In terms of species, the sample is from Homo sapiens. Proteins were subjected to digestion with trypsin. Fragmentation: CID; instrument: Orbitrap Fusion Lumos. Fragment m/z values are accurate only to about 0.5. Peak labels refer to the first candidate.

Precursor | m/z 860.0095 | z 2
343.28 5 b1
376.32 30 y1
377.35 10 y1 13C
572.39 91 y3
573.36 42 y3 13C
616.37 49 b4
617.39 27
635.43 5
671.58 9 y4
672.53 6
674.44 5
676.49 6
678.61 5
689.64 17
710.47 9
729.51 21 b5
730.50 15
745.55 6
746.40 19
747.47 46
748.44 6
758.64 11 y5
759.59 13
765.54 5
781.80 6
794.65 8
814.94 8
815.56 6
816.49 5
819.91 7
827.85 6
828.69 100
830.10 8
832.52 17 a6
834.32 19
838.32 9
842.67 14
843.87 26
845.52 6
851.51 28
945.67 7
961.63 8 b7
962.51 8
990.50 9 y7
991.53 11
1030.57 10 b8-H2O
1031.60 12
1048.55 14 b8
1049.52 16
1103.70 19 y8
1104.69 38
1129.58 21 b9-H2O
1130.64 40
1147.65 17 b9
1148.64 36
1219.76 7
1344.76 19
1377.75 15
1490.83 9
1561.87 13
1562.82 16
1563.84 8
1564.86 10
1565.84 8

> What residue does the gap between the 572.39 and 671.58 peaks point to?
For a gap of 99.19, the match is valine (V), with residue mass 99.07.

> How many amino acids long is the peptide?
The peptide is 12 residues long.

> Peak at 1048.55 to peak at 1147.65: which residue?
The spacing of 99.10 matches valine (V), whose residue mass is 99.07.

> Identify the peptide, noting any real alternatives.
1) [+229.1629]-LGTDLMTSVPVK[+229.1629] (confidence 0.99)